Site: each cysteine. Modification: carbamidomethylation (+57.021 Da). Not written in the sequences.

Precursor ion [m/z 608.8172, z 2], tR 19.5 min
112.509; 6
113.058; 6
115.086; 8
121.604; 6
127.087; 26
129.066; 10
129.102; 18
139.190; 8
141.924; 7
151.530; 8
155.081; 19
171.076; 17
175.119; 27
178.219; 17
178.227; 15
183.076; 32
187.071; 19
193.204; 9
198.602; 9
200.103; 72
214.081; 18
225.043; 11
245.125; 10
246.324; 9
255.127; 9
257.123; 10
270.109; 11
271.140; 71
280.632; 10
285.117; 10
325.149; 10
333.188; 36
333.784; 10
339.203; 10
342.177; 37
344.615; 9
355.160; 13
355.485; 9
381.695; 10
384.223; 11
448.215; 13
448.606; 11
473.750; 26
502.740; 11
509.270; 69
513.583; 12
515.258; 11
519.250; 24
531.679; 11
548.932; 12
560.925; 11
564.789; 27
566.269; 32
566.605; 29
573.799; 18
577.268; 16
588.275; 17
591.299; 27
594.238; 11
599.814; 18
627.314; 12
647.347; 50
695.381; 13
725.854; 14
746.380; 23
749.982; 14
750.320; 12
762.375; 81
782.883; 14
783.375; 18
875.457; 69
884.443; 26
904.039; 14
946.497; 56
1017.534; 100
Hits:
1) AQAALDKAN(+0.98)ASR, 99%
Modified residues: deamidation on N9
Formula: C49H85N17O19
Error: -0.8 ppm
Intensity explained: 56%
Backbone bonds with an ion: 9 of 11
Source protein: Laminin subunit beta-2 (LAMB2, P55268)
Protein's organism: Homo sapiens
Observed mass: 1215.620 Da
Stretches of unproven order: A1-Q2, A10-S11
Matched peaks: y10 1017.53 | y7 762.38 | b2 200.10 | b3 271.14 | y10++ 509.27 | y8 875.46 | y9 946.50 | y6 647.35 | b4 342.18 | y3 333.19 | b2-NH3 183.08 | y11-NH3++ 564.79 | y1 175.12 | y9++ 473.75 | b9 884.44 | y5 519.25 | int AN(+0.98) 187.07 | parent-H2O++ 599.81 | y4 448.22 | int QAAL 384.22 | y2-NH3 245.13 | b4-NH3 325.15

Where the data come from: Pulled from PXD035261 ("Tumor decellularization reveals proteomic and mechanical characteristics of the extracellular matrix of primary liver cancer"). Source organism: Homo sapiens. The proteins underwent trypsin digestion. Tandem mass spectra were obtained on Orbitrap Fusion Lumos by means of HCD fragmentation.